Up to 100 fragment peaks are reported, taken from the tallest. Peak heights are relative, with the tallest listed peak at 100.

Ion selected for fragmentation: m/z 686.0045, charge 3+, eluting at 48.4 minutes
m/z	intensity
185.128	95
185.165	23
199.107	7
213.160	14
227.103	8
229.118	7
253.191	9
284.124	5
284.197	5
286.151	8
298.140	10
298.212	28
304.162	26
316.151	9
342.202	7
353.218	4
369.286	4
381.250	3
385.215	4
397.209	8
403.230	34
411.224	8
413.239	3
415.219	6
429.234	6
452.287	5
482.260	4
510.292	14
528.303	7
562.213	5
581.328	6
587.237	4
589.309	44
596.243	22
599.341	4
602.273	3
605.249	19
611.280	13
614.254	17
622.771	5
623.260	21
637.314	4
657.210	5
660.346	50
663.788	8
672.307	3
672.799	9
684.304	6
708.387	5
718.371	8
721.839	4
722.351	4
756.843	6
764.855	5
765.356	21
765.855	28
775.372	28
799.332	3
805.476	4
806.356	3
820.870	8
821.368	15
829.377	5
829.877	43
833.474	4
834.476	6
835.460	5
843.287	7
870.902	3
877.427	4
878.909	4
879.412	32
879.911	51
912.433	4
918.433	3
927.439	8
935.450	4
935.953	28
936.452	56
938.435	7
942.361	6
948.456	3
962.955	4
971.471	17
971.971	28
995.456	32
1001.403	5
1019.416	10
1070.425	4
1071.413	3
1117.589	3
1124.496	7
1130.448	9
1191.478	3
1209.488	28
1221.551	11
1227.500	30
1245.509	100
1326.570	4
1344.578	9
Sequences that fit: no reliable match
Observed mass: 2054.992 Da

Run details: Species of origin: Thermochaetoides thermophila. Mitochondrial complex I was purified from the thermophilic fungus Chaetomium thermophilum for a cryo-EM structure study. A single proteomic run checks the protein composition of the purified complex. The sample: material: purified mitochondrial complex I. Protein digestion was performed with trypsin. Setup: Orbitrap Fusion Lumos, HCD.